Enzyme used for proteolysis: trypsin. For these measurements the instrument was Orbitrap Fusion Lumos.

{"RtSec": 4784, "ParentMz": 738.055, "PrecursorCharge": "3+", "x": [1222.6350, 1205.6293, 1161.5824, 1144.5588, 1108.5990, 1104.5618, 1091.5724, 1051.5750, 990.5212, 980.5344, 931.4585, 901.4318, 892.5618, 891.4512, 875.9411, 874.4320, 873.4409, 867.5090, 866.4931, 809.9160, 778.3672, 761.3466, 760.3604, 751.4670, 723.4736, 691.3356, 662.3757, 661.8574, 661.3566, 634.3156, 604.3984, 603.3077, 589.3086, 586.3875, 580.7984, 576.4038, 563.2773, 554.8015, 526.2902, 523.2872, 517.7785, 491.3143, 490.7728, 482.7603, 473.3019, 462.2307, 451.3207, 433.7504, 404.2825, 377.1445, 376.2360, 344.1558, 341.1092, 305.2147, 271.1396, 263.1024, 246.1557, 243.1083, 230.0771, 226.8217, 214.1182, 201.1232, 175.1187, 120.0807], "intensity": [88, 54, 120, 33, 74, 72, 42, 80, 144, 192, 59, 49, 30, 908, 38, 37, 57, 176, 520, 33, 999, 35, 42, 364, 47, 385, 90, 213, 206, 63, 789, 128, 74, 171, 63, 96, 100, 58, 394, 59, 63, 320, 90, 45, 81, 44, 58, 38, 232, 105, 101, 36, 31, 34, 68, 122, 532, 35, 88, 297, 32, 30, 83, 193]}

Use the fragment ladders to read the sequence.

Precursor record: m/z 738.055 | charge 3+ | neutral mass 2211.143 Da.

Starting from water plus a proton (19.018), the y series reads from the C-terminus:
y1 175.1187: +156.1009 = R
y2 246.1557: +71.0370 = A
y4 462.2307: +216.0750 = a gap that may be D + T, or E + S (this step gives no order)
y5 563.2773: +101.0466 = T
y6 634.3156: +71.0383 = A
y7 691.3356: +57.0200 = G
y8 778.3672: +87.0316 = S
y9 891.4512: +113.0840 = L/I
y10 990.5212: +99.0700 = V
y11 1104.5618: +114.0406 = N
y12 1161.5824: +57.0206 = G
Gap between the last y ion and the whole peptide (MH+): 1050.57 = a stretch of undetermined residues

Beginning at a proton (1.007), read the b ions from the N-terminus:
b1 404.2825: +403.2752 = V with the terminal +304.21
b2 491.3143: +87.0318 = S
b3 604.3984: +113.0841 = L/I
b4 751.4670: +147.0686 = F
b5 866.4931: +115.0261 = D
b6 980.5344: +114.0413 = N
b7 1051.5750: +71.0406 = A
b8 1108.5990: +57.0240 = G
b9 1222.6350: +114.0360 = N

That gives [TMTpro]-VSLFDNAGNVLSGAT[216.0750]AR; these steps do not settle the rest. Each L may be isoleucine.

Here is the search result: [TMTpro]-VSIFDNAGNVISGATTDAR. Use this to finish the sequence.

216.0750 = TD (calculated 216.075)
Peptide mass: 2211.146 Da (calculated).

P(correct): 0.99
Interpreted peaks:
- 120.0807: imm F
- 175.1187: y1
- 201.1232: SI internal
- 214.1182: NV internal
- 230.0771: DN internal
- 243.1083: NAG internal
- 246.1557: y2
- 263.1024: FD internal
- 271.1396: GNV internal
- 305.2147: cleaved tag
- 344.1558: y3-NH3
- 377.1445: FDN internal
- 404.2825: b1
- 462.2307: y4
- 473.3019: b2-H2O
- 491.3143: b2
- 563.2773: y5
- 576.4038: a3
- 586.3875: b3-H2O
- 604.3984: b3
- 634.3156: y6
- 691.3356: y7
- 723.4736: a4
- 751.4670: b4
- 760.3604: y8-H2O
- 761.3466: y8-NH3
- 778.3672: y8
- 866.4931: b5
- 873.4409: y9-H2O
- 874.4320: y9-NH3
- 891.4512: y9
- 980.5344: b6
- 990.5212: y10
- 1051.5750: b7
- 1091.5724: b8-NH3
- 1104.5618: y11
- 1108.5990: b8
- 1144.5588: y12-NH3
- 1161.5824: y12
- 1222.6350: b9